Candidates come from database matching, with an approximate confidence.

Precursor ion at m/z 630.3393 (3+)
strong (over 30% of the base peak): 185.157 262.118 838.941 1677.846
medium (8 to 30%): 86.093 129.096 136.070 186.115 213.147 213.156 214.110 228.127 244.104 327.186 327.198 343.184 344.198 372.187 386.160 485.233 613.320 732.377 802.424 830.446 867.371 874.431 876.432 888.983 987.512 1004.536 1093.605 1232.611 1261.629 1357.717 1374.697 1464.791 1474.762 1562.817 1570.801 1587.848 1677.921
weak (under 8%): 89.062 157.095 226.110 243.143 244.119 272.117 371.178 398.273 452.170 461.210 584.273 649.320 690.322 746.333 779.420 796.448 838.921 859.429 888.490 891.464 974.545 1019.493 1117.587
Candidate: IVNVGDVVKYIEDNKLA
Conf.: 0.90
Molecular formula: C85H141N21O27
Theoretical neutral mass: 1888.0306 Da
Precursor error: -18.2 ppm
Share of listed intensity explained: 21%
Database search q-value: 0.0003
Protein: Acyl carrier protein (acpP, Q9ZLS1)
Neutral mass: 1887.996 Da
Residues the ladder does not order: G5-V8, K9-Y10, I11-A17
Fragment ions:
| m/z | ion |
|---|---|
| 802.424 | y7+ |
| 1093.605 | y9+ |
| 732.377 | y13++ |
| 1562.817 | y14+ |
| 838.941 | y15++ |
| 888.490 | y16++ |
| 213.156 | b2+ |
| 327.198 | b3+ |
| 796.448 | b8+ |
| 830.446 | y15-NH3++ |
| 779.420 | b8-NH3+ |
| 86.093 | L/I immonium |

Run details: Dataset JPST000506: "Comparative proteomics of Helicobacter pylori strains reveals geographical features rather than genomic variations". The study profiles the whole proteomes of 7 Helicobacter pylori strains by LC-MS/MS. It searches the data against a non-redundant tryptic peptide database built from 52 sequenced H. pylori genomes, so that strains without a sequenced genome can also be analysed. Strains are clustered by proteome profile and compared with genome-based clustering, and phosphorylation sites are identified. Sample conditions: organism: Helicobacter pylori. The proteins had been digested by trypsin.